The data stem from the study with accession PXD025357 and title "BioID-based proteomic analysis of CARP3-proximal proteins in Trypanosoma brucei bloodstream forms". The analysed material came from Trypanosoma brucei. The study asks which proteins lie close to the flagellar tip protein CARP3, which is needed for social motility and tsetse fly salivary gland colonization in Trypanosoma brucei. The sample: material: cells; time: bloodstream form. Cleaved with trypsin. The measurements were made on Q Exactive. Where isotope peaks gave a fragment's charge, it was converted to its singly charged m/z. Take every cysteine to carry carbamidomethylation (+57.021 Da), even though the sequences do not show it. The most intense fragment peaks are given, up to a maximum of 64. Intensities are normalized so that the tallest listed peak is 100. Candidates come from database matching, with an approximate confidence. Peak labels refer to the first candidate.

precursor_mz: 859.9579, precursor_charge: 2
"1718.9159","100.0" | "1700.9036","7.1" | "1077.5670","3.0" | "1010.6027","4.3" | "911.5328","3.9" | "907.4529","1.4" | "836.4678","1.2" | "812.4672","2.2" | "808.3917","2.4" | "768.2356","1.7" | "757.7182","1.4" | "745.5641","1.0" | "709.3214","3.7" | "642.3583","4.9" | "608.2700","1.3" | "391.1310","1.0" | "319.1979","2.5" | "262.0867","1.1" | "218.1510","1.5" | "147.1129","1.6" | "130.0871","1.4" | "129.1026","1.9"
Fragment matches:
1718.9159,precursor
642.3583,b5
1010.6027,b9
911.5328,b8
709.3214,y6
1077.5670,y10
319.1979,y3
808.3917,y7
812.4672,b7
129.1026,y1-H2O
147.1129,y1
218.1510,y2
907.4529,y8
130.0871,y1-NH3
608.2700,y5
391.1310,int(TCE)
First choice: KRELDAVVVTCETAK
Confidence in the match: almost certain, 99%
Precursor mass error: -1.2 ppm; Share of listed intensity explained: 91%; Bond coverage: 8 of 14; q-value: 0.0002; Protein match: Sodium stibogluconate resistance protein (Tb07.27E10.660, Q57ZF5); Position in protein: 246-260; Protein's organism: Trypanosoma brucei; Measured neutral mass: 1717.901 Da; Residues the ladder does not order: K1-D5, A6-V7, C11-E12